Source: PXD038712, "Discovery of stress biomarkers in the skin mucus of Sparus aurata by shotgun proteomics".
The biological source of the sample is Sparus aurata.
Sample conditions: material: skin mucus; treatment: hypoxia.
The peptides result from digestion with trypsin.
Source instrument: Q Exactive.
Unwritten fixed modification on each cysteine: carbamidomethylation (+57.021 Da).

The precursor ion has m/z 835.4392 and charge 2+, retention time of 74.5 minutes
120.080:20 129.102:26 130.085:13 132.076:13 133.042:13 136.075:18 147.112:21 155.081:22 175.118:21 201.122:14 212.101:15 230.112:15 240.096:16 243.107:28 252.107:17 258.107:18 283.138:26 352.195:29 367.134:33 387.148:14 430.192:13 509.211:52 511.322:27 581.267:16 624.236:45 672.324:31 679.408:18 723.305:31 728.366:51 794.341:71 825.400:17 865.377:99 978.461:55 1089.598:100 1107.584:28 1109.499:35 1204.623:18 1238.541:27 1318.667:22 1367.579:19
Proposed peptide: TIHNDPGFVVTLSNR (confidence 0.90)
Calculated mass: 1668.8584 Da
Cleavages seen: 5 of 14
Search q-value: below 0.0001
From protein: Ubiquitin carboxyl-terminal hydrolase 7 (USP7, A0A671XK44)
Position in protein: 813-827
Protein's organism: Sparus aurata
Order not fixed by the main ion series: T1-I2, P6-N14
Peak identities:
120.080 20 immonium F
129.102 26 none
130.085 13 none
132.076 13 none
133.042 13 none
136.075 18 none
147.112 21 none
155.081 22 none
175.118 21 y1
201.122 14 none
212.101 15 none
230.112 15 none
240.096 16 none
243.107 28 none
252.107 17 none
258.107 18 none
283.138 26 none
352.195 29 b3
367.134 33 internal-HND
387.148 14 none
430.192 13 none
509.211 52 none
511.322 27 none
581.267 16 b5
624.236 45 none
672.324 31 none
679.408 18 none
723.305 31 none
728.366 51 y13++
794.341 71 none
825.400 17 none
865.377 99 b8-NH3
978.461 55 none
1089.598 100 y10
1107.584 28 none
1109.499 35 none
1204.623 18 y11
1238.541 27 none
1318.667 22 y12
1367.579 19 none
Likely co-fragmented peptide: ATQEEMLAAVDSCSR, charge 2, m/z 834.37; its peaks: b4 430.19, y4 509.21, y5 624.24, y6 723.31, y7 794.34, y9 978.46, y10 1109.50, y11 1238.54, y12 1367.58